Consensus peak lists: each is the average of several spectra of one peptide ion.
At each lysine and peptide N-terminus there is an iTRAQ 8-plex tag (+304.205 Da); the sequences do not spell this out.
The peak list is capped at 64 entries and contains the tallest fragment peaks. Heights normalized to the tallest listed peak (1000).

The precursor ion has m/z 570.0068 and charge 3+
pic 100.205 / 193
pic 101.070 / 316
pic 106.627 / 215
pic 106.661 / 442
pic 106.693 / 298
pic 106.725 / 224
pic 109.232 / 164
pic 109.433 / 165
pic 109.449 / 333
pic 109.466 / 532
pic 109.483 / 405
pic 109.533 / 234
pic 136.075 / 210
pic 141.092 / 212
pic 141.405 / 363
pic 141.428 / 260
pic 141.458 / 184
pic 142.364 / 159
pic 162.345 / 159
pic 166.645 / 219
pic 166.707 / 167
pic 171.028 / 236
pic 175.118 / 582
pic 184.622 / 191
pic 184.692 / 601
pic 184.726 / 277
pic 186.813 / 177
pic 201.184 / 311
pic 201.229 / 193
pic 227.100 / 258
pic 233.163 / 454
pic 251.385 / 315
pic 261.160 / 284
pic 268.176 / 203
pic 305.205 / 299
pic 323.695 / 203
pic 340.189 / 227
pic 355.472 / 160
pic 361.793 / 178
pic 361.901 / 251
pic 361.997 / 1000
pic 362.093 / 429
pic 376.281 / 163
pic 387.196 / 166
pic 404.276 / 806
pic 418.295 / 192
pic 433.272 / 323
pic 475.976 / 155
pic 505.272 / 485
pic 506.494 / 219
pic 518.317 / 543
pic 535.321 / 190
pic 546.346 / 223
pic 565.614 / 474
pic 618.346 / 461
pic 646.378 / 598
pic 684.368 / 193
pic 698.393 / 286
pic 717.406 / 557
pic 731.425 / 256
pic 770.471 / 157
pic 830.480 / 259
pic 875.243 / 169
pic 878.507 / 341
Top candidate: VNQAIFLLTTGAR (uncertain, 50%); or VNQAIFLITTGAR (uncertain, 50%)
Ions assigned, taking the likeliest candidate: imm Q (101.070); y1 (175.118); intact tag (305.205); a1 (376.281); y4-NH3 (387.196); b1 (404.276); y5 (505.272); b2 (518.317); y6 (618.346); b3 (646.378); b4 (717.406); y7 (731.425); b5 (830.480); y8 (878.507)

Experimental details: The sample was taken from Arabidopsis thaliana. The experiment used HCD for fragmentation.